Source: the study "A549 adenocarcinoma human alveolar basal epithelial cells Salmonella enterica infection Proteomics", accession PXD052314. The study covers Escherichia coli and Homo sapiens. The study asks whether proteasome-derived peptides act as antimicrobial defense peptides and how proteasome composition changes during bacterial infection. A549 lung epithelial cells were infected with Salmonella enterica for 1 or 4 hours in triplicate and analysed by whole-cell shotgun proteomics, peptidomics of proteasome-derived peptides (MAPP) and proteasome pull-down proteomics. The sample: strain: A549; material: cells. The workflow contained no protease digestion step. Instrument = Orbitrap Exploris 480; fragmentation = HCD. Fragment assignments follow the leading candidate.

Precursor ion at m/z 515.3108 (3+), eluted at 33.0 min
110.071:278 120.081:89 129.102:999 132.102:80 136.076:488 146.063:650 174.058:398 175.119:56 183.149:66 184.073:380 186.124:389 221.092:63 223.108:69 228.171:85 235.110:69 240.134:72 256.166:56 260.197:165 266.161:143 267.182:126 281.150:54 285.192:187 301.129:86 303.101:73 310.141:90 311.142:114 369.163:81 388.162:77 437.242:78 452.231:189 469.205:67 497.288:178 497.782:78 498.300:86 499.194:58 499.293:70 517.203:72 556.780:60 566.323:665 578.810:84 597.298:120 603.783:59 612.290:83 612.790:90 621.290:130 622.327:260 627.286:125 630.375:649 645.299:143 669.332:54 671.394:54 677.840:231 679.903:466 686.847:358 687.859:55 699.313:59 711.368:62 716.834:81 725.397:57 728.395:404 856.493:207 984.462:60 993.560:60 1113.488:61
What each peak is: 120.08 -> immonium F, 175.12 -> y1, 186.12 -> b2, 256.17 -> internal VGV, 267.18 -> b3-H2O, 285.19 -> b3, 566.32 -> y11++, 630.38 -> y12++, 671.39 -> y13-NH3++, 679.90 -> y13++
Assignment: GKVKVGVNGFGRIGR
ID confidence: fairly confident
Could also be: nothing close
Chemical formula: C68H118N24O17 | Calculated mass: 1542.9107 Da | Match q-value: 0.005 | From protein: Glyceraldehyde-3-phosphate dehydrogenase (GAPDH, P04406) | Location: 2-16 | Taxon: Homo sapiens | Observed mass: 1542.911 Da | Stretches of unproven order: G1-K2, V5-G14